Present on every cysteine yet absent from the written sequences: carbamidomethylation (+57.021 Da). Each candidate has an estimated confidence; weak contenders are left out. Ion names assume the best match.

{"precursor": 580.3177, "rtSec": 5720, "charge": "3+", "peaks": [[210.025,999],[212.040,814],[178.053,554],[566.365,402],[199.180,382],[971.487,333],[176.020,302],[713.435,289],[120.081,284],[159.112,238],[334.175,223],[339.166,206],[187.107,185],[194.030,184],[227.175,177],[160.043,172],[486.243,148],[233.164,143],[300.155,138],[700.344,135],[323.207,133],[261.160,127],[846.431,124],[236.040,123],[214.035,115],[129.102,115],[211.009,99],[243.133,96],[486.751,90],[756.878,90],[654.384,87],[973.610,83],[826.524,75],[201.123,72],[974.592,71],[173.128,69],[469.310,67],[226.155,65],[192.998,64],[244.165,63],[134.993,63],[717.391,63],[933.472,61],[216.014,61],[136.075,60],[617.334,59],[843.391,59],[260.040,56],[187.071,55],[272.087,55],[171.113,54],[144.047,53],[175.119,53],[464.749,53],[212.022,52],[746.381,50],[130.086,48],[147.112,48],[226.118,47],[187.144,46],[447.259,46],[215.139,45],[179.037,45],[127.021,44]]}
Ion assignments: y1 +K at 147.112, y5 at 617.334, y6 +E at 746.381, y8 +PQ at 971.487, y8++ at 486.243, y12++ at 700.344, y13++ +L at 756.878, b2 +LL at 227.175, y1-H2O at 129.102, y1-NH3 at 130.086, a2 at 199.180
Matches:
- LLLGELEPQEGEQRK: 90%
PTMs: none
Matched intensity: 17%
Bond coverage: 6 of 14
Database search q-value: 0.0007

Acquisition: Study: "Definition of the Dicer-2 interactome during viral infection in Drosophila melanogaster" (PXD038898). The biological material was derived from Drosophila melanogaster. Experimental condition: material: whole adult flies; extract: anti-GFP immunoprecipitate. The proteins underwent trypsin digestion. Tandem mass spectra were obtained on Q Exactive.